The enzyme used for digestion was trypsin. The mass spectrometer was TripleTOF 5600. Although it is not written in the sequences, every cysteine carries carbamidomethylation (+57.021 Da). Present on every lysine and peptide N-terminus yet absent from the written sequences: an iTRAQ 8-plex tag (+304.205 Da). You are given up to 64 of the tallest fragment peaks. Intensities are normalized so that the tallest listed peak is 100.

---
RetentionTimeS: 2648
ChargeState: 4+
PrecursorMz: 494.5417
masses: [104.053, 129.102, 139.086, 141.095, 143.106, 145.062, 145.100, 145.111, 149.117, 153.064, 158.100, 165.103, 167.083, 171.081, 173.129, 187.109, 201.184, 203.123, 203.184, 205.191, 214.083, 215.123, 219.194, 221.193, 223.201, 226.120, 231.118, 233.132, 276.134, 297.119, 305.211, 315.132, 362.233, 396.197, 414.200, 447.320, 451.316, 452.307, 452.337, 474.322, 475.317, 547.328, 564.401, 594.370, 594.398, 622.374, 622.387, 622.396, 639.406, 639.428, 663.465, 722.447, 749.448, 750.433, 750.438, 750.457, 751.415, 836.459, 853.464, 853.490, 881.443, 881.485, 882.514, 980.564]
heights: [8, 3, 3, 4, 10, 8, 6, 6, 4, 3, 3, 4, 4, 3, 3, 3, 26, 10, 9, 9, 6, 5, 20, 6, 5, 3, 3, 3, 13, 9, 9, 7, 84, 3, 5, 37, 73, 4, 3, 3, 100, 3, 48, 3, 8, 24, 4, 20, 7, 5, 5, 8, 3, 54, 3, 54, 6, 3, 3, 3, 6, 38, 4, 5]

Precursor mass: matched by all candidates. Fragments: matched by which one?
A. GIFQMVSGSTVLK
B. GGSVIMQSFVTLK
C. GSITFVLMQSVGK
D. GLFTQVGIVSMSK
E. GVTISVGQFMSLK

The answer is A, GIFQMVSGSTVLK. Matched b and y fragment ions: 9 for A, 3 for B, 2 for C, 4 for D and 3 for E.

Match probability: 0.99
Peak labels:
104.053	M immonium
145.062	SG internal
187.109	VS internal
276.134	FQ internal
305.211	cleaved tag
362.233	b1
447.320	a2
451.316	y1
475.317	b2
564.401	y2
594.398	a3
622.387	b3
663.465	y3
722.447	a4
750.438	b4
853.490	a5
881.485	b5
980.564	b6